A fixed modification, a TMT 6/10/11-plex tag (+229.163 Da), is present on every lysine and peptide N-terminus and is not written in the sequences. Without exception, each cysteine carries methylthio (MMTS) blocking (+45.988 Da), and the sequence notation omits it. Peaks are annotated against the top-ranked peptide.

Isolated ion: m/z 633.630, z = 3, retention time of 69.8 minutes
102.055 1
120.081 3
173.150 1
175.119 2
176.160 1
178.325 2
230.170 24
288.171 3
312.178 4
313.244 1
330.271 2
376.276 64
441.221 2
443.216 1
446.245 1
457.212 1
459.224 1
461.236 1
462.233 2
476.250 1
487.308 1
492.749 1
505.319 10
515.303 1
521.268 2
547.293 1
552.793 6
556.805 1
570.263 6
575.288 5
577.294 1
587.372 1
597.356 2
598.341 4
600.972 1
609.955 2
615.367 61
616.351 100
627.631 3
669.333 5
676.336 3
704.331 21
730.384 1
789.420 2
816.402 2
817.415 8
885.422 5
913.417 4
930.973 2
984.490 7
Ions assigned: y1 at 175.119; y2 at 312.178; y3 at 441.221; y4 at 570.263; y5 at 669.333; y6 at 816.402; b2 at 446.245; b3 at 575.288; b4 at 704.331; b5 at 817.415; y7-H3PO4 at 885.422; y7-H3PO4++ at 443.216; y8-H3PO4 at 984.490; y8-H3PO4++ at 492.749; a3 at 547.293; a4 at 676.336; a5 at 789.420; prec-H3PO4+++ at 600.972; prec-H2O+++ at 627.631; immonium E at 102.055; immonium F at 120.081; cleaved tag at 230.170
ID: SEEEIVS(ph)FVEEHR (0.99)
PTMs: phosphorylation on S7; Elemental formula: C76[13C]4H125N19[15N]O31P; Calculated mass: 1897.8662 Da; Matched intensity: 28%; Bond coverage: 10 of 12; Precursor neutral mass: 1897.868 Da

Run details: Organism: Mus musculus. The sample: strain: C57BL/6J; material: quadriceps muscle; extract: TiO2 phosphopeptide enrichment (acetyl-lysine flow-through); sex: male; mixed groups: young, aged, aged + Corylin, pooled reference. Proteins were cut into peptides with trypsin. The peptides were measured on Orbitrap Fusion Lumos.